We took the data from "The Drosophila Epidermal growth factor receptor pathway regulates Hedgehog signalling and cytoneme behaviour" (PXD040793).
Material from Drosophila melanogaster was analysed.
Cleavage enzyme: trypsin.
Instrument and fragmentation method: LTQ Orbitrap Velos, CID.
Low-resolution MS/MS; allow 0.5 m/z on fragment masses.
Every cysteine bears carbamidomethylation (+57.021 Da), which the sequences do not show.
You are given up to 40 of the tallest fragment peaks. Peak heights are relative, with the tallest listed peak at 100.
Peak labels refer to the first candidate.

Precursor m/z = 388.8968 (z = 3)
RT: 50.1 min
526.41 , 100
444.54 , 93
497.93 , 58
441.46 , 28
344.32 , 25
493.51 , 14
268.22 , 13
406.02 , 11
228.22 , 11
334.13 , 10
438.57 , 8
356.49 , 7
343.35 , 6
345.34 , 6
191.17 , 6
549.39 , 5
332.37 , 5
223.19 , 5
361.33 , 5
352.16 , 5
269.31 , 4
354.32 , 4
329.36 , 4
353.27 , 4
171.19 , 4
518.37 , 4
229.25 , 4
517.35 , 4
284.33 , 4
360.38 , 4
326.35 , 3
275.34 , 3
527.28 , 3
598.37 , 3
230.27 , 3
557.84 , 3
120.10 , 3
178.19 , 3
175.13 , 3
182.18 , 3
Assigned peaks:
y5 598.37
y7++ 406.02
y8++ 441.46
y9++ 497.93
y10++ 526.41
b2 171.19
Possible peptides: {"LGLAVIHGEQK": "99%"}
Chemical formula: C52H89N15O15; Monoisotopic mass: 1163.6663 Da; Precursor mass error: +2.0 ppm; Intensity explained: 41%; Bond coverage: 5 of 10; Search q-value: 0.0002; Protein match: GH23275p (Dmel\CG2246, Q9VA53); Organism: Drosophila melanogaster; Observed mass: 1163.669 Da; Order not fixed by the main ion series: V5-I6, H7-K11